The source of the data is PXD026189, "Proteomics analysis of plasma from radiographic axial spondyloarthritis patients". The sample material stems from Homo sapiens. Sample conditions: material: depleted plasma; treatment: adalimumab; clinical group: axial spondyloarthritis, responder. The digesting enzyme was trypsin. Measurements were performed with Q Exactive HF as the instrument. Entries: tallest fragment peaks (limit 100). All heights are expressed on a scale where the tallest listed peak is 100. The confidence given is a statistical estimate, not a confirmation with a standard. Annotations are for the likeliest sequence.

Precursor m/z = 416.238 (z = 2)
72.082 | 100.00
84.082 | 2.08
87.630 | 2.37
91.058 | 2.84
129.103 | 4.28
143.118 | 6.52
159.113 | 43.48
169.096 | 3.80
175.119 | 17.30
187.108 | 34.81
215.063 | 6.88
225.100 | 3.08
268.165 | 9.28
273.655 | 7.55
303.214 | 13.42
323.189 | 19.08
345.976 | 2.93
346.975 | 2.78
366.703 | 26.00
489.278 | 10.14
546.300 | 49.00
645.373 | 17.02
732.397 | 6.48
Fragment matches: 175.119 y1 +R, 303.214 y2 +K, 489.278 y4 +GE, 546.300 y5 +G, 273.655 y5++, 645.373 y6 +V, 323.189 y6++, 732.397 y7 +S, 366.703 y7++, 187.108 b2 +VS, 169.096 b2-H2O, 268.165 b3-H2O, 159.113 a2, 72.082 V immonium, 84.082 K-NH3 immonium
Best candidate: VSVGGEKR
How sure: 99%
Runners-up: none
Mods: none; Calculated mass: 830.4610 Da; Backbone bonds with an ion: 6 of 7; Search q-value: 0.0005